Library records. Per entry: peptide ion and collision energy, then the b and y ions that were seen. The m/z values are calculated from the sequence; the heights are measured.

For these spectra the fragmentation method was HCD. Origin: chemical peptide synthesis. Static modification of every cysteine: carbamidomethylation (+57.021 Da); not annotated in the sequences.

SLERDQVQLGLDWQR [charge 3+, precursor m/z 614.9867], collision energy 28
175.119 8 y1+
201.123 13 b2+
245.132 1 y3++
303.178 4 y2+
330.166 1 b3+
359.188 2 y5++
365.180 11 b6++
387.698 1 y6++
414.714 12 b7++
444.240 4 y7++
478.743 20 b8++
486.267 2 b4+
489.257 26 y3+
508.270 2 y8++
535.285 8 b9++
563.796 4 b10++
601.294 4 b5+
604.284 39 y4+
717.368 20 y5+
729.353 37 b6+
774.389 100 y6+
821.918 16 y13++
828.421 37 b7+
834.921 1 b14++
887.473 52 y7+
956.480 34 b8+
1015.532 12 y8+
1069.564 4 b9+
1126.585 8 b10+
1354.696 1 b12+

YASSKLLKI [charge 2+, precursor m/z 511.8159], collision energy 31
132.102 17 y1+
235.108 81 b2+
260.197 36 y2+
307.734 1 y5++
322.140 8 b3+
351.250 2 y6++
373.281 11 y3+
394.766 24 y7++
409.172 2 b4+
430.284 25 y8++
446.269 8 b8++
486.365 12 y4+
537.267 9 b5+
614.460 9 y5+
650.351 22 b6+
701.492 19 y6+
763.435 30 b7+
788.524 100 y7+
859.561 47 y8+
891.530 4 b8+

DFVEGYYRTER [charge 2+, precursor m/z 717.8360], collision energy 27
175.119 22 y1+
263.103 17 b2+
304.162 2 y2+
362.171 7 b3+
405.209 3 y3+
444.222 1 y6++
472.733 38 y7++
491.214 2 b4+
537.254 3 y8++
548.235 1 b5+
561.310 1 y4+
586.788 5 y9++
660.323 100 y10++
711.298 1 b6+
724.374 1 y5+
1030.463 1 b8+
1073.501 1 y8+
1260.553 4 b10+